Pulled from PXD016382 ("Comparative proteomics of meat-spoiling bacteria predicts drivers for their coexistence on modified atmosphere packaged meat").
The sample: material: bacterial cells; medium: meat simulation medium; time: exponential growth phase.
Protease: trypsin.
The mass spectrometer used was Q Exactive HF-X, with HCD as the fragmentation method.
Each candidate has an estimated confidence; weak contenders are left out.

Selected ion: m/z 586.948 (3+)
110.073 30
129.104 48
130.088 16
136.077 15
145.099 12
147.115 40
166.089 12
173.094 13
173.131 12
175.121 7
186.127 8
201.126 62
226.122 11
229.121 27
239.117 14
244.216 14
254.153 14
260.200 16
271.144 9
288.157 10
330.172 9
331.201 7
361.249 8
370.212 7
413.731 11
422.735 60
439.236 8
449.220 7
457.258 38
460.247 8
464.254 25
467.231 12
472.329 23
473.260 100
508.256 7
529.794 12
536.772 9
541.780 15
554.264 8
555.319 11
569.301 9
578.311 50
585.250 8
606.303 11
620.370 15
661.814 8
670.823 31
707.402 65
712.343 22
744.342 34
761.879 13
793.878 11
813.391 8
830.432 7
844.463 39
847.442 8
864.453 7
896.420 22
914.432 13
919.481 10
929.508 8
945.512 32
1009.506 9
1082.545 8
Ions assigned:
- 136.077: imm(Y)
- 145.099: a(2)
- 173.094: b(2)
- 175.121: y(1)
- 254.153: b(3)-H2O
- 457.258: y(4)
- 460.247: y(8)++
- 541.780: y(9)++
- 606.303: y(10)++
- 661.814: y(11)-H2O++
- 670.823: y(11)++
- 712.343: y(12)-CH4SO++
- 744.342: y(12)++
- 761.879: y(13)-CH4SO++
- 793.878: y(13)++
- 919.481: y(8)
- 1082.545: y(9)
Best candidate: ATVM[+15.9949]EEYGYNKPNAR
Est. probability: 99%
Modifications: oxidation on M4 | Chemical formula: C75H115N21O26S | Calculated monoisotopic mass: 1757.8043 Da | Matched intensity: 22% | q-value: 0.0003 | Order taken from the database: A1-T2, G8-K11, P12-A14
Probably mixed in: DITHSSTATLK [z=2] - y(1) 147.115, b(2) 229.121, y(2) 260.200, b(3) 330.172, y(3) 361.249, b(4) 467.231, b(5) 554.264, y(6) 620.370, y(7) 707.402, y(8) 844.463, b(9) 914.432, y(9) 945.512